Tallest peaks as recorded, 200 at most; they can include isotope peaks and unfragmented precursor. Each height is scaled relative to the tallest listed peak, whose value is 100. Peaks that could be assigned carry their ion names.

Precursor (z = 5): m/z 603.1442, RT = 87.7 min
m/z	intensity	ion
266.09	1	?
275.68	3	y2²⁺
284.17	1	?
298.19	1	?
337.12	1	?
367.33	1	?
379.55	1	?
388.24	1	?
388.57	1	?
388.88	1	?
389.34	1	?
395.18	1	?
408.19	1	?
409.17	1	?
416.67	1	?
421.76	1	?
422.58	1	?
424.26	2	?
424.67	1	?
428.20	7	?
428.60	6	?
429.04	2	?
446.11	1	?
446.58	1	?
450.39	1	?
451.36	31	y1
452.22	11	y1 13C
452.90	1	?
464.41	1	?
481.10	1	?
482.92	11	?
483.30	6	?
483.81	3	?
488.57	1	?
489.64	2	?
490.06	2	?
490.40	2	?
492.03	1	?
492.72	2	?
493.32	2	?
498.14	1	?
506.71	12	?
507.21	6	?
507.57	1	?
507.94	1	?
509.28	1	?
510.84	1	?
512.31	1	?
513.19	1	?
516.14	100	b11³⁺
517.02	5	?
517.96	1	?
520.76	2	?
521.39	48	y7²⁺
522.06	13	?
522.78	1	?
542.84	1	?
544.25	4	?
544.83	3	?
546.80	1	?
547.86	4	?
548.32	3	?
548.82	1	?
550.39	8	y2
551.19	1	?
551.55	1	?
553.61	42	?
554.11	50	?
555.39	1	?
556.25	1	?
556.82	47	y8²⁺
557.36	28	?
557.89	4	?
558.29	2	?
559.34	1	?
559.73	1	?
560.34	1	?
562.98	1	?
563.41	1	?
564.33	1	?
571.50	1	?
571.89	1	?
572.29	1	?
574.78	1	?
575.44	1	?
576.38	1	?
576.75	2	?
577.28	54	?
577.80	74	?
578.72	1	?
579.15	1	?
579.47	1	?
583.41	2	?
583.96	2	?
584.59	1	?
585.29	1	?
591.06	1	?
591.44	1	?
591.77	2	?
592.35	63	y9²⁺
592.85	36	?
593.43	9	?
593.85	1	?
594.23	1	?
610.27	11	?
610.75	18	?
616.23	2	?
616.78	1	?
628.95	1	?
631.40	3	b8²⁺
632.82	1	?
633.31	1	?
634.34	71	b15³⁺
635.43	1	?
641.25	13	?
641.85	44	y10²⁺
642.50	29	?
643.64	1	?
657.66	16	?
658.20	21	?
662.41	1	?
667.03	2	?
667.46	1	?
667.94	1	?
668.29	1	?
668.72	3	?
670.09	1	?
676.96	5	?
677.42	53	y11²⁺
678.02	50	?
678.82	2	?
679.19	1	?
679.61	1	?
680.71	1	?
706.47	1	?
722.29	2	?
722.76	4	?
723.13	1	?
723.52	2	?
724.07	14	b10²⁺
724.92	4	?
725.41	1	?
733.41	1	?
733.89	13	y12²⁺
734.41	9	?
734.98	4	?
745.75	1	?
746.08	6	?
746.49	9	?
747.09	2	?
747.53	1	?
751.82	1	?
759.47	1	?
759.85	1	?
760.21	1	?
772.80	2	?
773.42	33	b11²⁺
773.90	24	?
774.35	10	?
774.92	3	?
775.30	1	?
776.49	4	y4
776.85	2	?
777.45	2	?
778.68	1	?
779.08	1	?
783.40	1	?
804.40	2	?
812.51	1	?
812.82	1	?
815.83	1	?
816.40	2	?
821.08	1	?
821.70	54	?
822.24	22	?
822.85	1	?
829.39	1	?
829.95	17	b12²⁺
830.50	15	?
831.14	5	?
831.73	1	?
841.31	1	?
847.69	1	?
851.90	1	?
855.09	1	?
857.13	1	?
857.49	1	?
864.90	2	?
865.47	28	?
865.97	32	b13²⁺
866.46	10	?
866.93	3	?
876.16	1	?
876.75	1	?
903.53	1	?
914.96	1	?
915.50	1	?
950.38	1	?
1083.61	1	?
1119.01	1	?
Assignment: (+304.21)-HEPETHLIANVLAVAAGHAPEVK(+304.21), 99%
Mods: a TMTpro tag on the N-terminus and a TMTpro tag on K23; Monoisotopic mass: 3010.6849 Da; Share of listed intensity explained: 40%; Protein match: UDP-glucose 4-epimerase (KY5_0697c, A0A291Q2J6); Neutral mass: 3010.685 Da

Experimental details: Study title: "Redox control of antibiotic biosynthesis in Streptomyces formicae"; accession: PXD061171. The sample is from Streptomyces formicae. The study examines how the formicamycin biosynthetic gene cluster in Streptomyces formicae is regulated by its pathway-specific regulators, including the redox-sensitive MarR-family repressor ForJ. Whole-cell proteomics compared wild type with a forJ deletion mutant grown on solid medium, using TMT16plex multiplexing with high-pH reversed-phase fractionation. Recorded for this sample: material: whole-cell biomass; medium: SFM agar; time: 5 days growth. Protein cleavage by trypsin. Instrument: Orbitrap Eclipse, CID. MS2 resolution: low (0.5 m/z tolerance).